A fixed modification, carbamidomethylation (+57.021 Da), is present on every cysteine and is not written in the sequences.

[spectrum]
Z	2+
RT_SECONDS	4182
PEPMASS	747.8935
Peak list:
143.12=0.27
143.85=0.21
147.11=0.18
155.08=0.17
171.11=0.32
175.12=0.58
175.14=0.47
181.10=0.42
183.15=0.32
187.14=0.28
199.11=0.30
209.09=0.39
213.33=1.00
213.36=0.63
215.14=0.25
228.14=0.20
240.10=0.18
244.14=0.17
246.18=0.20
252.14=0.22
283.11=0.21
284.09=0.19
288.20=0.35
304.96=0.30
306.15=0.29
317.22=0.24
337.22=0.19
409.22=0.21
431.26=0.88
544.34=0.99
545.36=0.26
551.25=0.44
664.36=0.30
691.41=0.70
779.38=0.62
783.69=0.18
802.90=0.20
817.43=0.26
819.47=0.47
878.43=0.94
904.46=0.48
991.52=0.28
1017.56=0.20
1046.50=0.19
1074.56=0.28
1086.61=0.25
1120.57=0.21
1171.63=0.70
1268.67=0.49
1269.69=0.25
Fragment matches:
| m/z | ion |
|---|---|
| 175.12 | y1 |
| 817.43 | y7 |
| 409.22 | y7^2+ |
| 904.46 | y8 |
| 1017.56 | y9 |
| 1074.56 | y10 |
| 1171.63 | y11 |
| 1268.67 | y12 |
| 878.43 | b9 |
| 1120.57 | b11 |
| 244.14 | y2-H2O |
| 209.09 | b2-H2O |
| 306.15 | b3-H2O |
| 199.11 | a2 |
Best match: EPPPGLSAEELLSR - confident, 99%
Mods: none
Molecular formula: C65H107N17O23
Calculated mass: 1493.7726 Da
Precursor mass error: -0.1 ppm
Explained intensity: 30%
Bond coverage: 9 of 13
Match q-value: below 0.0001
Source protein: ESX-5 secretion system protein EccC5 (eccC5, P9WNA5)
Taxon: Mycobacterium tuberculosis
Neutral mass: 1493.772 Da

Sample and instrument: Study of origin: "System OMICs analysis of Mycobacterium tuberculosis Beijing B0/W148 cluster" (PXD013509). Taxonomy: Mycobacterium tuberculosis. Recorded for this sample: material: cells; medium: Middlebrook 7H9 with OADC; extract: whole-cell lysate, in-gel trypsin digest. Digestion was done with trypsin. Acquisition instrument: Q Exactive.